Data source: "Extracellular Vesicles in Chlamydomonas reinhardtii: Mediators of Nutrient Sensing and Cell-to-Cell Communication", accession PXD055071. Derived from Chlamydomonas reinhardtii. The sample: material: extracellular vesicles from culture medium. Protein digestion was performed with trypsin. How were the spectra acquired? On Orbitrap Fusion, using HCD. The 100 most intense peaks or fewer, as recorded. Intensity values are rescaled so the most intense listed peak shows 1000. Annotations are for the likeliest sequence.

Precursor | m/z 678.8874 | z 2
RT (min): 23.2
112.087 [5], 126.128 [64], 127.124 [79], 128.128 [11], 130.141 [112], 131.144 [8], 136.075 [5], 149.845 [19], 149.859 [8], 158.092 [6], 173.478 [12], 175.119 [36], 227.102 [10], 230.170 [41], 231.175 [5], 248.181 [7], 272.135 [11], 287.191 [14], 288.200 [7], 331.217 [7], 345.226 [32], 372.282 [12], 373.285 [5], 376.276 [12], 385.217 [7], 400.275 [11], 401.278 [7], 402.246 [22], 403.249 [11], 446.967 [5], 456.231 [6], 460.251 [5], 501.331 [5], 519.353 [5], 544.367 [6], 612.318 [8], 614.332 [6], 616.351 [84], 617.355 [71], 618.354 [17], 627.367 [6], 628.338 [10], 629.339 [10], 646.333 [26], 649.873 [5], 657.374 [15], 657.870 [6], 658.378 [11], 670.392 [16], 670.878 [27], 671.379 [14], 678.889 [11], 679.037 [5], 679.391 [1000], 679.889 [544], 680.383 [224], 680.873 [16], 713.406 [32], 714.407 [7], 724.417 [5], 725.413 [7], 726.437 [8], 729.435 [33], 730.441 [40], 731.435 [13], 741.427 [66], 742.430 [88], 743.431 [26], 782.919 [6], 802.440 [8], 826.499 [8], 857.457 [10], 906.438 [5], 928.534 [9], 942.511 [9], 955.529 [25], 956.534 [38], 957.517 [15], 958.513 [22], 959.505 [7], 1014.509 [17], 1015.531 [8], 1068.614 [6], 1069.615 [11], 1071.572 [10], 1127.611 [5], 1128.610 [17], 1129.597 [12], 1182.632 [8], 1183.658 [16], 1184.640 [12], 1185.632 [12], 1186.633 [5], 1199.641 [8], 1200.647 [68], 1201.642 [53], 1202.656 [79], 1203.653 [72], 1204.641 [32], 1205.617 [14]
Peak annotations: 175.119 [y1] | 402.246 [y3] | 628.338 [y5] | 741.427 [y6] | 287.191 [b1] | 400.275 [b2] | 616.351 [b4] | 729.435 [b5] | 955.529 [b7] | 1068.614 [b8] | 158.092 [y1-NH3] | 272.135 [y2-NH3] | 385.217 [y3-NH3] | 372.282 [a2] | 678.889 [precursor++] | 112.087 [imm R-NH3] | 230.170 [tag ion] | 126.128 [reporter ion] | 127.124 [reporter ion] | 128.128 [reporter ion] | 130.141 [reporter ion] | 131.144 [reporter ion] | 231.175 [tag ion isotope] | 373.285 [a2 isotope] | 403.249 [y3 isotope]
Call: (tmt)-GITDLPELNR, 99%
Modifications: a TMT 6/10/11-plex tag on the N-terminus; Elemental formula: C56[13C]4H102N15[15N]O19; Calculated mass: 1355.7612 Da; Precursor error: -0.7 ppm; Bonds covered: 7 of 9; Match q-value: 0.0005; Protein's organism: Chlamydomonas reinhardtii; Measured neutral mass: 1355.760 Da; Order taken from the database: T3-D4, P6-E7